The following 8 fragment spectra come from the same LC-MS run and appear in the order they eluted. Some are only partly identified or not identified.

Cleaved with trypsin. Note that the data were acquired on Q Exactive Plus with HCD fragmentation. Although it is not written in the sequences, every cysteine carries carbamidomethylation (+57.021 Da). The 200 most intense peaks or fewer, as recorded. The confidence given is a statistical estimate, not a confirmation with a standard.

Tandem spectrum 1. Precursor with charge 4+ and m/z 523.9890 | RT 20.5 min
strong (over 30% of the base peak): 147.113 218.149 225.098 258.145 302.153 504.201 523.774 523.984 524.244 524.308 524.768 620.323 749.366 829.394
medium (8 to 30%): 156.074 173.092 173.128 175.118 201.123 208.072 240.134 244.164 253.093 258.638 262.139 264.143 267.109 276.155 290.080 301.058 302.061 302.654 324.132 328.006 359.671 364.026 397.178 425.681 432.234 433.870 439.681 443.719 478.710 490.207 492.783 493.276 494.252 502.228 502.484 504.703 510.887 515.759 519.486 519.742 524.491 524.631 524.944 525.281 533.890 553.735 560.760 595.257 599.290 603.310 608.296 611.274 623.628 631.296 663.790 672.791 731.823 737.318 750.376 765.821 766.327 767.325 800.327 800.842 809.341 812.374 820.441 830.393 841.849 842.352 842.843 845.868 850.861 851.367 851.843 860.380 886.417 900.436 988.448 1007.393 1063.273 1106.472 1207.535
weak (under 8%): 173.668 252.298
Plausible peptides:
1) SHRSYSCQ(+0.98)VTHEGSTVEK (confident)
Backbone bonds with an ion: 14 of 17 | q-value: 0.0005
Fragment matches:
147.113 y1
173.128 VT-CO internal
201.123 VT internal
225.098 b2
258.145 y2-H2O
267.109 HE internal
276.155 y2
290.080 CQ(+0.98) internal
302.153 y6-NH3^2+
302.654 y6-NH3^2+ 13C
324.132 HEG internal
359.671 b6^2+
439.681 b7^2+
443.719 y8^2+
502.228 y17^4+
504.201 b8^2+
504.703 b8^2+ 13C
510.887 b13^3+
519.486 precursor-H2O^4+
519.742 precursor-NH3^4+
553.735 b9^2+
595.257 b10-H2O^2+
599.290 y11-H2O^2+
603.310 y6-NH3
608.296 y11^2+
620.323 y6
623.628 y16^3+
631.296 b5
663.790 b11-H2O^2+
672.791 b11^2+
731.823 y13^2+
737.318 b12^2+
749.366 y7
750.376 y7 13C
765.821 b13^2+
766.327 b13^2+ 13C
800.327 b14-H2O^2+
809.341 b14^2+
850.861 b15-H2O^2+
851.367 b15-H2O^2+ 13C
886.417 y8
1007.393 b8
1106.472 b9
1207.535 b10

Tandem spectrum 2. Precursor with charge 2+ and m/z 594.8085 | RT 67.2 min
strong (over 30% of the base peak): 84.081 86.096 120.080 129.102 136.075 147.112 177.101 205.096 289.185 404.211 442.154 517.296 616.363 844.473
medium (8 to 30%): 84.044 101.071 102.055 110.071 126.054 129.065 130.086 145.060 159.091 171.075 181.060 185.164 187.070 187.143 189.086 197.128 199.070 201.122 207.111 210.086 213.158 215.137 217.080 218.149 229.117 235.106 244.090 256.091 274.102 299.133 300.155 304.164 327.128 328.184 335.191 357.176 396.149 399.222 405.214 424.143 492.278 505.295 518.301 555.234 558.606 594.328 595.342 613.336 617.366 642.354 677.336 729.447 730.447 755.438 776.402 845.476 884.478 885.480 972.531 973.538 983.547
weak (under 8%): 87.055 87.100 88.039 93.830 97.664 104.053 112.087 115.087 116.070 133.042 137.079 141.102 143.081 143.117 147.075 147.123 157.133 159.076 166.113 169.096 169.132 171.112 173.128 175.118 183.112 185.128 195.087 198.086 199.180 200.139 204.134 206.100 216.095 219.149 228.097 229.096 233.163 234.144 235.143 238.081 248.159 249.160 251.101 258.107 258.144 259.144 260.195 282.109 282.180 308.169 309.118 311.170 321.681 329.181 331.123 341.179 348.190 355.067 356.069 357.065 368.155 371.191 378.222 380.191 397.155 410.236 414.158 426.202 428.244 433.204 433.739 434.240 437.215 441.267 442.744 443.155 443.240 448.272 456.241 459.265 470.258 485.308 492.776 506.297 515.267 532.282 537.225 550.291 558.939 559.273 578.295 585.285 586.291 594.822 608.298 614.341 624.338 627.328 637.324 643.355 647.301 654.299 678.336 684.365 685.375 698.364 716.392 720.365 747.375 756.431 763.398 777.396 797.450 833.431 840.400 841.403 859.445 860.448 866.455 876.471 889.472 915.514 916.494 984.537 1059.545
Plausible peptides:
1) ESGADLVIN(+0.98)AAK (confident)
Backbone bonds with an ion: 10 of 11 | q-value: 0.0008
Fragment matches:
84.044 E-H2O immonium
84.081 K-NH3 immonium
86.096 L/I immonium
87.100 L/I immonium 13C
88.039 D immonium
101.071 GA-CO internal
102.055 a1
115.087 AA-CO internal
129.065 GA internal
129.102 y1-H2O
130.086 y1-NH3
143.081 AA internal
145.060 SG internal
147.112 y1
159.076 AD-CO internal
185.164 LV-CO internal
187.070 AD internal
189.086 a2
198.086 SGA-H2O internal
199.070 b2-H2O
200.139 y2-H2O
201.122 y2-NH3
213.158 LV internal
216.095 SGA internal
217.080 b2
218.149 y2
219.149 y2 13C
229.117 DL internal
244.090 GAD internal
256.091 b3-H2O
258.107 N(+0.98)AA internal
274.102 b3
289.185 y3
300.155 ADL internal
327.128 b4-H2O
328.184 DLV internal
331.123 SGAD internal
357.176 GADL internal
371.191 IN(+0.98)AA internal
399.222 ADLV internal
404.211 y4
405.214 y4 13C
441.267 DLVI internal
442.154 b5-H2O
443.155 b5-H2O 13C
517.296 y5
518.301 y5 13C
555.234 b6-H2O
616.363 y6
617.366 y6 13C
654.299 b7-H2O
729.447 y7
730.447 y7 13C
844.473 y8
845.476 y8 13C
915.514 y9
972.531 y10
973.538 y10 13C

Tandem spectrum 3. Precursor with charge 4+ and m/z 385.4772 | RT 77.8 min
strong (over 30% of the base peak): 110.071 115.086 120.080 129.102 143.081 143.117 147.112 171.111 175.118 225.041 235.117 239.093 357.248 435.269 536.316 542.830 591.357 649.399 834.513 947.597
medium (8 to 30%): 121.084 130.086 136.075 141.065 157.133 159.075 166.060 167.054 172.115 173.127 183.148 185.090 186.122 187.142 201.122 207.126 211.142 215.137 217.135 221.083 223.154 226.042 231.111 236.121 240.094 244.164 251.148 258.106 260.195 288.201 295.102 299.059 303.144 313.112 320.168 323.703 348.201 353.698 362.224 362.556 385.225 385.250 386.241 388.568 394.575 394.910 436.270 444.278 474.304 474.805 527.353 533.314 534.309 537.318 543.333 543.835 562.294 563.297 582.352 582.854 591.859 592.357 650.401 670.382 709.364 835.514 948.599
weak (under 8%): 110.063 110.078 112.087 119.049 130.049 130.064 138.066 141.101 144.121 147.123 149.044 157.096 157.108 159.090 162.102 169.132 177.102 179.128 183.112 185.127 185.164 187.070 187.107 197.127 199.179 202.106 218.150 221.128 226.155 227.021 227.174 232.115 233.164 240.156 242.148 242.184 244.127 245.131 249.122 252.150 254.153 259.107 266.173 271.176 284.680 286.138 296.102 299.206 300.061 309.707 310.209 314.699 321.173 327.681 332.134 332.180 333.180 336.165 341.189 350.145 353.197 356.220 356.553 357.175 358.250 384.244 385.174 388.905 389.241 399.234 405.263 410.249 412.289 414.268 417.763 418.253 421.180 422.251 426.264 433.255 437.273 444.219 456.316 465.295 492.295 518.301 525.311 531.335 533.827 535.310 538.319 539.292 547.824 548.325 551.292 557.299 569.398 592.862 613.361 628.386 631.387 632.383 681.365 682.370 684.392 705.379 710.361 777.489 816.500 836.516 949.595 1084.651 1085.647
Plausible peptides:
1) VAADPHLGKLTFIR isolated at M+1 (confident)
Backbone bonds with an ion: 12 of 13 | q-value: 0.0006
Fragment matches:
110.071 H immonium
112.087 R-NH3 immonium
120.080 F immonium
121.084 F immonium 13C
143.117 a2
144.121 a2 13C
157.108 y1-H2O
171.111 b2
172.115 b2 13C
175.118 y1
242.148 b3
258.106 AAD internal
259.107 AAD internal 13C
271.176 y2-NH3
288.201 y2
299.206 LGK internal
348.201 PHL internal
350.145 DPH internal
357.175 b4
362.224 y9^3+
362.556 y9^3+ 13C
385.225 precursor^4+
394.575 y10^3+
394.910 y10^3+ 13C
412.289 LGKL internal
417.763 y7^2+
421.180 ADPH internal
435.269 y3
436.270 y3 13C
437.273 y3 13C2
465.295 y8-H2O^2+
474.304 y8^2+
474.805 y8^2+ 13C
518.301 y4-H2O
533.314 PHLGK internal
533.827 y9-H2O^2+
536.316 y4
537.318 y4 13C
538.319 y4 13C2
542.830 y9^2+
543.333 y9^2+ 13C
543.835 y9^2+ 13C2
582.352 y10-H2O^2+
582.854 y10-H2O^2+ 13C
591.357 y10^2+
591.859 y10^2+ 13C
592.357 y10^2+ 13C2
592.862 y10^2+ 13C3
631.387 y5-H2O
649.399 y5
650.401 y5 13C
684.392 y12^2+
777.489 y6
816.500 y7-H2O
834.513 y7
835.514 y7 13C
836.516 y7 13C2
947.597 y8
948.599 y8 13C
949.595 y8 13C2
1084.651 y9
1085.647 y9 13C

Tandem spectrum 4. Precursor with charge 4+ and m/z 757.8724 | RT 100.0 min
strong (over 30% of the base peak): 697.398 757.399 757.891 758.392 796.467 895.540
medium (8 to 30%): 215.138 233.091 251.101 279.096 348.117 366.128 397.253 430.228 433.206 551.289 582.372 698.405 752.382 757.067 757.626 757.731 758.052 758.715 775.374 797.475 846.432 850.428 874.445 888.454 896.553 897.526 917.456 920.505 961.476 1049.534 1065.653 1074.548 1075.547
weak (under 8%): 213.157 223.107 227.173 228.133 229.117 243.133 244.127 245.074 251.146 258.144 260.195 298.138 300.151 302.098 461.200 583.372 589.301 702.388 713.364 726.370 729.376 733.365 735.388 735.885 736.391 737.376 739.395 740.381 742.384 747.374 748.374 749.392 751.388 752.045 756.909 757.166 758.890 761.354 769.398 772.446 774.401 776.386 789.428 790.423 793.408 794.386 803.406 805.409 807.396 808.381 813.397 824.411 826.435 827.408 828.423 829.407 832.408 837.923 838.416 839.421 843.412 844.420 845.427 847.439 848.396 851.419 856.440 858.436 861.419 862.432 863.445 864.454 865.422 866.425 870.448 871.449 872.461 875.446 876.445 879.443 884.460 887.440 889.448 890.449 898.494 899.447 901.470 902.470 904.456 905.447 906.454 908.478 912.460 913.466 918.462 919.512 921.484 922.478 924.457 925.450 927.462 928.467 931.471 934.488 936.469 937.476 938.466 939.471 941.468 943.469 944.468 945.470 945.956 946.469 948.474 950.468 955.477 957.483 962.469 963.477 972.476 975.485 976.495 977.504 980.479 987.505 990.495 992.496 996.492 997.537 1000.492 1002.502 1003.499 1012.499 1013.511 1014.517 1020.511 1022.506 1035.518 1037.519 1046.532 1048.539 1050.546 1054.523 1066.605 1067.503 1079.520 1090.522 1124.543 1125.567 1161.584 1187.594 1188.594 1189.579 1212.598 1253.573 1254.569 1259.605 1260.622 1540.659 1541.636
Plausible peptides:
1) YDSILGRFDGEVSYDDEGIVVDGKHIK isolated at M+2 (confident)
Backbone bonds with an ion: 16 of 26 | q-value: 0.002
Fragment matches:
251.101 a2
260.195 y2
279.096 b2
302.098 DGE internal
348.117 b3-H2O
366.128 b3
397.253 y3
461.200 b4-H2O
582.372 y5
583.372 y5 13C
697.398 y6
698.405 y6 13C
793.408 y21^3+
794.386 y14^2+
796.467 y7
797.475 y7 13C
805.409 b7
829.407 y15-NH3^2+
837.923 y15^2+
887.440 y16^2+
895.540 y8
934.488 b8-H2O
943.469 y17-NH3^2+
980.479 y18^2+
1065.653 y10
1067.503 b9
1124.543 b10
1189.579 y21^2+
1253.573 b11
1254.569 b11 13C

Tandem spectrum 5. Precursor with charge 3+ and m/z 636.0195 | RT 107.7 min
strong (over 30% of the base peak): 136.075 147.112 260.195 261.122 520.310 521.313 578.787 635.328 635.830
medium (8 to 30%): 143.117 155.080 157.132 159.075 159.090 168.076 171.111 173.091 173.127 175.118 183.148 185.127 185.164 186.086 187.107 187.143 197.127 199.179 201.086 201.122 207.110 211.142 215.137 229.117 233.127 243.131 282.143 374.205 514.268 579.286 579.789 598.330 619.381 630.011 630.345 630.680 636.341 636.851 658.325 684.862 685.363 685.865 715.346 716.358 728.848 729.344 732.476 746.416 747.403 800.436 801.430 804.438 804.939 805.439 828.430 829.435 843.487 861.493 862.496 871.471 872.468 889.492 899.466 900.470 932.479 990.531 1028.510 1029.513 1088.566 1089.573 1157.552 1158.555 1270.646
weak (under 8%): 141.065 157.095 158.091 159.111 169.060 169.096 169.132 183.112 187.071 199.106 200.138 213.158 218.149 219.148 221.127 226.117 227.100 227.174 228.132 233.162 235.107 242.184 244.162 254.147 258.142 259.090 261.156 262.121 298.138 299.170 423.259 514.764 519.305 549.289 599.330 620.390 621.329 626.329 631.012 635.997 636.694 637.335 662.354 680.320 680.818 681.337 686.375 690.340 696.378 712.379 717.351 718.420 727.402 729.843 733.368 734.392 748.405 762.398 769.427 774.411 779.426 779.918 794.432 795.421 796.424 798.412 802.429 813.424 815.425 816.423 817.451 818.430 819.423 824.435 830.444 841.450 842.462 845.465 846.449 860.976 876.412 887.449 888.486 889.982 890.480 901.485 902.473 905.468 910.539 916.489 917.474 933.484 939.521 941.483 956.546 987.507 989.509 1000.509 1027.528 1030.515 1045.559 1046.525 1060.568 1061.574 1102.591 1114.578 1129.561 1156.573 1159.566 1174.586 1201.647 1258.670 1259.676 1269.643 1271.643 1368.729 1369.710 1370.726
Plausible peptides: none found

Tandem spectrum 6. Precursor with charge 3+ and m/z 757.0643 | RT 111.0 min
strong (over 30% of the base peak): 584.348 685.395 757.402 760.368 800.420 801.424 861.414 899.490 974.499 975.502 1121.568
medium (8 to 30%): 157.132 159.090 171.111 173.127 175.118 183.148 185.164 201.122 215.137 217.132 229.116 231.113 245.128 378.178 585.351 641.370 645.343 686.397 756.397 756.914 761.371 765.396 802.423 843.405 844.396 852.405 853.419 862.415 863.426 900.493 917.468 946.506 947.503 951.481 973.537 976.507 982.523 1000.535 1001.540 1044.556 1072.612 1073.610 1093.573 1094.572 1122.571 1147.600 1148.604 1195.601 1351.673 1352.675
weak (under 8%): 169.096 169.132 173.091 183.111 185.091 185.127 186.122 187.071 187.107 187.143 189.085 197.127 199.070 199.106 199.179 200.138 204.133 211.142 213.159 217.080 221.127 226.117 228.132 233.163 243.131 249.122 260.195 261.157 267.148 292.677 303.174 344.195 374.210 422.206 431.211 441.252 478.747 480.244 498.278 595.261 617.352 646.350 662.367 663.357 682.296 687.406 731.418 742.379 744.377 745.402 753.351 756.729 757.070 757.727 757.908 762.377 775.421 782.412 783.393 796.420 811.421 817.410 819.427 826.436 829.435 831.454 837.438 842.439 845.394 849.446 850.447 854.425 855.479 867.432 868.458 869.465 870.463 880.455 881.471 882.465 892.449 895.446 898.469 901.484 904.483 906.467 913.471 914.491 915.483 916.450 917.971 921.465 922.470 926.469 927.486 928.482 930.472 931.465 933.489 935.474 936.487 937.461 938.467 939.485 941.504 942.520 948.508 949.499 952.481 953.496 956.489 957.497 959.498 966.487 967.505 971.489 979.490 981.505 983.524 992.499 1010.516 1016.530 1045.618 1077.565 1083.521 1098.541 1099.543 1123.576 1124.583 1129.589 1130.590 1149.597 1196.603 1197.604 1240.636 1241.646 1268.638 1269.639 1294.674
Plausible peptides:
1) RAAAAGFDTLFFTVDTPIAGAR isolated at M+1 (confident)
Backbone bonds with an ion: 15 of 21 | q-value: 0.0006
Fragment matches:
157.132 IA-CO internal
171.111 TP-CO internal
173.127 TV-CO internal
175.118 y1
183.111 TV-H2O internal
183.148 PI-CO internal
185.127 IA internal
187.143 TL-CO internal
189.085 DT-CO internal
197.127 TL-H2O internal
199.070 DT-H2O internal
199.106 TP internal
201.122 TV internal
211.142 PI internal
215.137 TL internal
217.080 DT internal
221.127 FT-CO internal
231.113 FT-H2O internal
233.163 LF-CO internal
249.122 FT internal
261.157 LF internal
292.677 y6^2+
303.174 y3
374.210 y4
422.206 b9-H2O^2+
431.211 b9^2+
441.252 b5
478.747 b10-H2O^2+
498.278 b6
584.348 y6
585.351 y6 13C
617.352 a7
645.343 b7
646.350 b7 13C
685.395 y7
686.397 y7 13C
687.406 y7 13C2
756.729 precursor^3+
757.070 precursor^3+ 13C
760.368 b8
761.371 b8 13C
762.377 b8 13C2
782.412 y8-H2O
783.393 y8-NH3
800.420 y8
801.424 y8 13C
802.423 y8 13C2
843.405 b9-H2O
844.396 b9-NH3
845.394 b9-NH3 13C
861.414 b9
862.415 b9 13C
863.426 b9 13C2
881.471 y9-H2O
899.490 y9
900.493 y9 13C
946.506 a10
947.503 a10 13C
948.508 a10 13C2
956.489 b10-H2O
957.497 b10-H2O 13C
974.499 b10
975.502 b10 13C
976.507 b10 13C2
982.523 y10-H2O
983.524 y10-H2O 13C
1000.535 y10
1001.540 y10 13C
1093.573 a11
1094.572 a11 13C
1121.568 b11
1122.571 b11 13C
1123.576 b11 13C2
1124.583 b11 13C3
1129.589 y11-H2O
1130.590 y11-H2O 13C
1147.600 y11
1148.604 y11 13C
1149.597 y11 13C2
1240.636 a12
1241.646 a12 13C
1268.638 b12
1269.639 b12 13C
1294.674 y12
1351.673 b13-H2O
1352.675 b13-H2O 13C

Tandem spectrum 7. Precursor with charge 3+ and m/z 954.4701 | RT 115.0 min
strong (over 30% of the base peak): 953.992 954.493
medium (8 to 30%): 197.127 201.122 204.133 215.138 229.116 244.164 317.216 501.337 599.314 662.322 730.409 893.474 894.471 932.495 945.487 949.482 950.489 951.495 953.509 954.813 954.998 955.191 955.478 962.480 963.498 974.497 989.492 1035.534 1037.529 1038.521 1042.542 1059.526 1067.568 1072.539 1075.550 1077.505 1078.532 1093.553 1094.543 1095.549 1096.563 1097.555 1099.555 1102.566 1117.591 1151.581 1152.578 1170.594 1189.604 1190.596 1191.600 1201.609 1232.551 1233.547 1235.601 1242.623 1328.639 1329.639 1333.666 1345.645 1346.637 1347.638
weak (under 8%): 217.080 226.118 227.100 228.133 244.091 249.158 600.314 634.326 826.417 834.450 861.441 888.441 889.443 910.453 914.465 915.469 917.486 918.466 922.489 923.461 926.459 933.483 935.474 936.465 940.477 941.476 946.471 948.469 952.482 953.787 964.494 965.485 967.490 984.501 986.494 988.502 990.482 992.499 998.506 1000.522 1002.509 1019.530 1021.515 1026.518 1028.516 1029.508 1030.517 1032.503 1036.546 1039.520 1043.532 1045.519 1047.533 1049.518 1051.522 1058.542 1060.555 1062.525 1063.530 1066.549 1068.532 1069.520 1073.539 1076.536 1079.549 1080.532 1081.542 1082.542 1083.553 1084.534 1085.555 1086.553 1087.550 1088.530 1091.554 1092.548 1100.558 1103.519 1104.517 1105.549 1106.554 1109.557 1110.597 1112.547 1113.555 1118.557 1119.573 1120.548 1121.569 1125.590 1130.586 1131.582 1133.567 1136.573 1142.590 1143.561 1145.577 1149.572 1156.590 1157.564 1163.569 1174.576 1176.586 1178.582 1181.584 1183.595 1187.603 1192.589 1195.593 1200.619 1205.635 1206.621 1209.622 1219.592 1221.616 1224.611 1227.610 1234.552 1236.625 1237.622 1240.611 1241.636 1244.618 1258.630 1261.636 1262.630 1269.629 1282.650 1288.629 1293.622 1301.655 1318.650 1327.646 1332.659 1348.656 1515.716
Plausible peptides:
1) YITHFPETNEIWSFGSGYGGN(+0.98)ALLGK isolated at M+2 (probable)
Backbone bonds with an ion: 16 of 25
Fragment matches:
204.133 y2
244.091 GN(+0.98)A internal
249.158 a2
317.216 y3
501.337 y5
662.322 b5
730.409 y8
893.474 y9
894.471 y9 13C
933.483 y10-NH3
950.489 y10
951.495 y10 13C
953.787 precursor^3+
986.494 y19^2+
989.492 b8
1019.530 y11-H2O
1037.529 y11
1076.536 y12-H2O
1077.505 y12-NH3
1094.543 y12
1095.549 y12 13C
1103.519 b9
1104.517 b9 13C
1232.551 b10
1233.547 b10 13C
1234.552 b10 13C2
1241.636 y13
1327.646 b11-H2O
1328.639 y14
1329.639 y14 13C
1345.645 b11
1346.637 b11 13C
1347.638 b11 13C2

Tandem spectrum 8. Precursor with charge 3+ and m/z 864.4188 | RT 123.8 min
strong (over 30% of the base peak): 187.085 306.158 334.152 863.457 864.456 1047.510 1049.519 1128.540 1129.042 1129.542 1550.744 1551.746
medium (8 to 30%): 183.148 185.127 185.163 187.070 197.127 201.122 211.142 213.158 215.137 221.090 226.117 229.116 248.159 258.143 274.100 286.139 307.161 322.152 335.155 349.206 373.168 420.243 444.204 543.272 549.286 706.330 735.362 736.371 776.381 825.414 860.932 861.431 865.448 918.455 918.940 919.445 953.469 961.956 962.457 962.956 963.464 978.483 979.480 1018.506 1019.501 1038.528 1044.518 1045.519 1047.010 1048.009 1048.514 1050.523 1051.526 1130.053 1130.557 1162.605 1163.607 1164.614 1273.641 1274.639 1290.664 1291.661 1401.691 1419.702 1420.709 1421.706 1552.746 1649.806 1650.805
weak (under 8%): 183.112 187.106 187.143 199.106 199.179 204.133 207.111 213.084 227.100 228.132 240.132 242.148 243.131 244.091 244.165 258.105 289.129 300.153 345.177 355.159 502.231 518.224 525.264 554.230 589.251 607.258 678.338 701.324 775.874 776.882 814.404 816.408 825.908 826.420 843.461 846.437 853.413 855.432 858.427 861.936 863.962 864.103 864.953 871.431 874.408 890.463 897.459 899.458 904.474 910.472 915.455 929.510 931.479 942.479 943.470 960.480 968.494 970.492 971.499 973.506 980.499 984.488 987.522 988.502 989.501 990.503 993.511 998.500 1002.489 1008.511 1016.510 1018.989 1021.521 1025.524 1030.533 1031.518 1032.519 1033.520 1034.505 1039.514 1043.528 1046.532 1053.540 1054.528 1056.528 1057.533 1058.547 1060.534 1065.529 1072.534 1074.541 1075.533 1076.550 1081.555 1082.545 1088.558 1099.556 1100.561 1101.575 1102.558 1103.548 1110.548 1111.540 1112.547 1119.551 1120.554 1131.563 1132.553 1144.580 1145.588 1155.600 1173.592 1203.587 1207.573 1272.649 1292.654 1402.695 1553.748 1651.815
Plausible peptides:
1) FWYGLSDAVMEQLADKWEATTK isolated at M+2 (confident)
Backbone bonds with an ion: 17 of 21 | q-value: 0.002
Fragment matches:
183.112 LS-H2O internal
185.127 LA internal
187.070 DA internal
201.122 LS internal
221.090 YG internal
240.132 GLS-H2O internal
242.148 QL internal
248.159 y2
258.105 EQ internal
258.143 GLS internal
274.100 SDA internal
286.139 DAV internal
300.153 LAD internal
306.158 a2
307.161 a2 13C
334.152 b2
335.155 b2 13C
349.206 y3
373.168 GLSD internal
420.243 y4
502.231 MEQL internal
525.264 y9^2+
549.286 y5
735.362 y6
736.371 y6 13C
775.874 y13^2+
776.381 y13^2+ 13C
776.882 y13^2+ 13C2
816.408 y14-H2O^2+
825.414 y14^2+
846.437 y7-NH3
860.932 y15^2+
861.431 y15^2+ 13C
861.936 y15^2+ 13C2
960.480 y8-H2O
961.956 y17^2+
962.457 y17^2+ 13C
962.956 y17^2+ 13C2
963.464 y17^2+ 13C3
978.483 y8
979.480 y8 13C
1018.506 y18^2+
1031.518 y9-H2O
1032.519 y9-H2O 13C
1033.520 y9-H2O 13C2
1047.010 y19^2+
1047.510 y19^2+ 13C
1048.009 y19^2+ 13C2
1048.514 y19^2+ 13C3
1049.519 y9
1050.523 y9 13C
1051.526 y9 13C2
1128.540 y20^2+
1129.042 y20^2+ 13C
1129.542 y20^2+ 13C2
1130.053 y20^2+ 13C3
1162.605 y10
1163.607 y10 13C
1164.614 y10 13C2
1272.649 y11-H2O
1273.641 y11-NH3
1274.639 y11-NH3 13C
1290.664 y11
1291.661 y11 13C
1292.654 y11 13C2
1401.691 y12-H2O
1402.695 y12-H2O 13C
1419.702 y12
1420.709 y12 13C
1421.706 y12 13C2
1550.744 y13
1551.746 y13 13C
1552.746 y13 13C2
1553.748 y13 13C3
1649.806 y14
1650.805 y14 13C
1651.815 y14 13C2